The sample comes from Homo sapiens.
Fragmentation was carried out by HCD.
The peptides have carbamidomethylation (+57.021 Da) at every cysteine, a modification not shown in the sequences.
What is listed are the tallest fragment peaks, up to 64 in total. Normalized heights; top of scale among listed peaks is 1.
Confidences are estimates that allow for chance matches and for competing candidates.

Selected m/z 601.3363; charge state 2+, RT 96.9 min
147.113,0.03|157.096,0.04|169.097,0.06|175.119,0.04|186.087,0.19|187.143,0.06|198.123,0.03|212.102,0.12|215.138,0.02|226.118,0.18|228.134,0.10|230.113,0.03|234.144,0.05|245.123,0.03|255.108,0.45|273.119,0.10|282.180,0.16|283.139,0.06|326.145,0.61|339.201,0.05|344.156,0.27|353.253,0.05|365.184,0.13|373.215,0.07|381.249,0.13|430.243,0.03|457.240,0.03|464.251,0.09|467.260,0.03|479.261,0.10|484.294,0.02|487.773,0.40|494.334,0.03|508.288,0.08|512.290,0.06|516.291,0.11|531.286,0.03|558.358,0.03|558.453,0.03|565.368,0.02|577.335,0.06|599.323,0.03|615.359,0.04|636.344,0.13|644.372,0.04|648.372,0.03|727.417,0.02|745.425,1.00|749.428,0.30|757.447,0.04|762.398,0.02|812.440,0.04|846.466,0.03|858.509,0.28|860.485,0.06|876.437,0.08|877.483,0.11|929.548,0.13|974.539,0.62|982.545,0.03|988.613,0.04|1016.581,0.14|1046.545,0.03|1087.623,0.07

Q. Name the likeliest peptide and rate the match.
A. {"[Carbamyl]-AASALPALVMSK": "99%"}

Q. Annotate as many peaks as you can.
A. y_1 (147.113); y_2 (234.144); y_3 (365.184); y_4 (464.251); y_5 (577.335); y_6 (648.372); y_7 (745.425); y_7++ (373.215); y_8 (858.509); y_9 (929.548); y_10 (1016.581); y_11 (1087.623); b_2 (186.087); b_3 (273.119); b_4 (344.156); b_5 (457.240); y_7-H2O (727.417); b_3-H2O (255.108); b_4-H2O (326.145); a_3 (245.123); internal PA (169.097); internal ASA-H2O (212.102); internal ASA (230.113); internal ALP (282.180); internal PALV (381.249); internal PALVM (512.290); internal PALVMS (599.323)

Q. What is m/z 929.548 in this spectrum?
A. Peak at m/z 929.548, assigned y_9: the last 9 residues (ALPALVMSK), charge 1+.

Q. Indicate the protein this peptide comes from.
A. Large ribosomal subunit protein uL4 (RPL4, P36578), residues 129 to 140.

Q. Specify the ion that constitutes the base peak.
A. The ion observed at m/z 745.425 is y_7. It represents the last 7 residues (PALVMSK), charge 1+.